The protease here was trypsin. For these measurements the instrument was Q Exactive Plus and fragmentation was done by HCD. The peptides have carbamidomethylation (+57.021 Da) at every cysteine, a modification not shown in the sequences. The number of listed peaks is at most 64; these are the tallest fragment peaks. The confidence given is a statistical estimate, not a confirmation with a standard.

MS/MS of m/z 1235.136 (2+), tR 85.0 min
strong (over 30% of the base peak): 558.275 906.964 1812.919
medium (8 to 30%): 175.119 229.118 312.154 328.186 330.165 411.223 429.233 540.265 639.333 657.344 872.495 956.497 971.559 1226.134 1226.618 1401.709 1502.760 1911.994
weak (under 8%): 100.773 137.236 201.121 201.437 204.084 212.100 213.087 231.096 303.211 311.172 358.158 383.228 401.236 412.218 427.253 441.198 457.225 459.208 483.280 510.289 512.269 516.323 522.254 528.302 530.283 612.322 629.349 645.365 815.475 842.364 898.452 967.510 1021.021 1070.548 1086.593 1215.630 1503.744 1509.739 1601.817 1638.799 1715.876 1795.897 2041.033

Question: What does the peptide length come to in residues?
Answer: It has 22 residues.

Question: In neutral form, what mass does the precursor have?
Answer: 2468.257 Da, calculated as (m/z − 1.00728) × 2.

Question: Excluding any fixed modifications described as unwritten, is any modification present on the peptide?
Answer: No reportable modification.

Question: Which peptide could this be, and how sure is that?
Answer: ETVVEVPNVTWEDVGGLENVKR
Conf.: 99%
Next best: -

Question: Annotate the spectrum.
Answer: y16 1812.919; y16++ 906.964; b5 558.275; b5-H2O 540.265; y13 1502.760; y17++ 956.497; b3-H2O 312.154; b3 330.165; b6-H2O 639.333; b4-H2O 411.223; b4 429.233; y9 971.559; prec-H2O++ 1226.134; y8 872.495; y12 1401.709; b6 657.344; int(VVE) 328.186; int(VE) 229.118; y1 175.119; prec-NH3++ 1226.618; y17 1911.994; y11 1215.630; y19++ 1070.548; y10 1086.593; y18 2041.033; a5 530.283; y16-NH3 1795.897; y18++ 1021.021; int(VPN) 311.172; y4 516.323; y14 1601.817; int(PNVT) 412.218; b2-H2O 213.087; y15 1715.876; y7 815.475; b2 231.096; b9 967.510; int(TV) 201.121; a6 629.349; a4 401.236; y2 303.211; y16-NH3++ 898.452; y5 645.365; int(VVEV) 427.253

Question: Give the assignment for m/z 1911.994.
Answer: The signal at m/z 1911.994 corresponds to y17, namely the last 17 residues (VPNVTWEDVGGLENVKR), charge 1+.

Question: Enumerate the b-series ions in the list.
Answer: b2, b3, b4, b5, b6 and b9.

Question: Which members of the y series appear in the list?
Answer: y1, y2, y4, y5, y7, y8, y9, y10, y11, y12, y13, y14, y15, y16, y17, y18 and y19.

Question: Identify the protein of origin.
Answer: Uncharacterized protein (AXG93_1200s1510, A0A176WJS4), residues 478 to 499.